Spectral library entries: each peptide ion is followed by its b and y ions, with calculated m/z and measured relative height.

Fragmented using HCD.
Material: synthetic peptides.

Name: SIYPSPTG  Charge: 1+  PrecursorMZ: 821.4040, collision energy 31
177.087 3 [y_2]
201.123 12 [b_2]
274.140 100 [y_3]
361.172 14 [y_4]
364.187 6 [b_3]
458.225 42 [y_5]
461.239 2 [b_4]
548.271 2 [b_5]
621.288 18 [y_6]

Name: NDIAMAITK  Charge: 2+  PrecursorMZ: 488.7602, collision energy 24
147.113 5 [y_1]
230.077 48 [b_2]
248.160 7 [y_2]
343.161 28 [b_3]
361.245 3 [y_3]
374.225 1 [y_7^2]
414.198 4 [b_4]
432.282 7 [y_4]
563.322 21 [y_5]
634.359 100 [y_6]
747.443 47 [y_7]
862.470 9 [y_8]

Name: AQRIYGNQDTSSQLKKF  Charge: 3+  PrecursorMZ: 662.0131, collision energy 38
166.086 30 [y_1]
200.103 23 [b_2]
294.181 80 [y_2]
345.190 3 [b_6^2]
356.204 86 [b_3]
375.729 5 [y_6^2]
402.212 15 [b_7^2]
419.245 7 [y_7^2]
422.276 50 [y_3]
466.241 12 [b_8^2]
469.288 54 [b_4]
469.769 6 [y_8^2]
523.754 6 [b_9^2]
527.282 3 [y_9^2]
535.360 17 [y_4]
574.278 5 [b_10^2]
632.352 66 [b_5]
663.419 4 [y_5]
689.373 66 [b_6]
750.451 18 [y_6]
803.416 100 [b_7]
837.483 22 [y_7]
931.474 12 [b_8]
938.531 16 [y_8]
1046.501 38 [b_9]
1053.557 15 [y_9]
1147.549 4 [b_10]
1449.672 3 [b_13]

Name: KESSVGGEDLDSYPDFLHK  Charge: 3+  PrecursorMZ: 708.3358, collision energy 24
147.113 7 [y_1]
173.092 2 [b_3^2]
258.145 2 [b_2]
284.172 5 [y_2]
345.177 2 [b_3]
378.706 32 [y_6^2]
397.256 2 [y_3]
445.199 5 [b_9^2]
460.237 7 [y_7^2]
501.741 4 [b_10^2]
503.753 7 [y_8^2]
531.277 9 [b_5]
544.324 5 [y_4]
559.254 9 [b_11^2]
561.267 7 [y_9^2]
588.299 4 [b_6]
602.770 11 [b_12^2]
617.809 4 [y_10^2]
645.320 5 [b_7]
659.351 5 [y_5]
684.302 2 [b_13^2]
756.404 100 [y_6]
768.354 2 [y_13^2]
774.363 5 [b_8]
796.865 5 [y_14^2]
889.390 28 [b_9]
919.467 12 [y_7]
933.431 5 [y_17^2]
988.947 7 [b_18^2]
997.953 4 [y_18^2]
1002.474 7 [b_10]
1006.499 16 [y_8]
1117.501 9 [b_11]
1121.526 18 [y_9]
1204.533 19 [b_12]
1367.596 11 [b_13]

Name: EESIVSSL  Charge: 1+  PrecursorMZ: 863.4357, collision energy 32
132.102 4 [y_1]
219.134 24 [y_2]
259.092 36 [b_2]
306.166 14 [y_3]
346.124 100 [b_3]
405.234 7 [y_4]
459.209 43 [b_4]
558.277 11 [b_5]
645.309 3 [b_6]

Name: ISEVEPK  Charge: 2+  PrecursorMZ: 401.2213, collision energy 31
147.113 10 [y_1]
201.123 14 [b_2]
244.166 100 [y_2]
373.208 6 [y_3]
472.277 14 [y_4]
601.319 18 [y_5]
688.351 73 [y_6]

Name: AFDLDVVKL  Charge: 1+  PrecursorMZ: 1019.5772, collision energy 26
219.113 3 [b_2]
260.197 16 [y_2]
334.140 12 [b_3]
359.265 18 [y_3]
447.224 7 [b_4]
458.334 13 [y_4]
562.251 49 [b_5]
573.361 11 [y_5]
661.319 100 [b_6]
686.445 19 [y_6]
760.388 53 [b_7]
801.472 5 [y_7]
888.483 12 [b_8]

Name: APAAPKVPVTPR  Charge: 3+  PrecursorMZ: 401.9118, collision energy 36
169.097 21 [b_2]
175.119 8 [y_1]
240.134 18 [b_3]
272.172 11 [y_2]
285.174 19 [y_5^2]
311.171 4 [b_4]
373.219 22 [y_3]
447.282 2 [y_8^2]
472.288 23 [y_4]
569.341 100 [y_5]
668.409 15 [y_6]
796.504 5 [y_7]
893.557 7 [y_8]

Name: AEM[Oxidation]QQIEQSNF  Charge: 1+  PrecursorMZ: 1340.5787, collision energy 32
201.087 10 [b_2]
348.122 42 [b_3]
476.181 51 [b_4]
495.220 8 [y_4]
604.240 100 [b_5]
717.324 53 [b_6]
846.366 23 [b_7]
974.425 8 [b_8]

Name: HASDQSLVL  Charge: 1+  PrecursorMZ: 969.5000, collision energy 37
209.103 100 [b_2]
296.135 12 [b_3]
411.162 26 [b_4]
539.221 16 [b_5]
626.253 20 [b_6]
739.337 10 [b_7]

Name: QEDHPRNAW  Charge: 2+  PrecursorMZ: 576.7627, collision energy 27
205.097 9 [y_1]
258.108 8 [b_2]
276.134 4 [y_2]
373.135 5 [b_3]
390.699 16 [y_6^2]
448.212 10 [y_7^2]
474.718 15 [b_8^2]
510.194 17 [b_4]
512.733 8 [y_8^2]
546.278 6 [y_4]
643.331 100 [y_5]
780.390 35 [y_6]
895.417 22 [y_7]
1024.459 4 [y_8]

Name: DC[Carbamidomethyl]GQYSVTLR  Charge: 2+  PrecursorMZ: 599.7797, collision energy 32
175.119 13 [y_1]
276.065 42 [b_2]
288.203 6 [y_2]
333.086 8 [b_3]
389.251 23 [y_3]
461.145 7 [b_4]
488.319 13 [y_4]
575.351 58 [y_5]
624.208 3 [b_5]
738.414 85 [y_6]
866.473 18 [y_7]
923.495 100 [y_8]

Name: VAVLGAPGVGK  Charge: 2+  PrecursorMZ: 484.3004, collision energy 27
171.113 49 [b_2]
204.134 4 [y_2]
270.181 51 [b_3]
303.203 1 [y_3]
349.713 5 [y_8^2]
383.265 5 [b_4]
399.248 7 [y_9^2]
434.766 1 [y_10^2]
440.287 1 [b_5]
457.277 37 [y_5]
511.324 1 [b_6]
528.314 9 [y_6]
585.336 100 [y_7]
698.420 68 [y_8]
797.488 29 [y_9]
868.525 11 [y_10]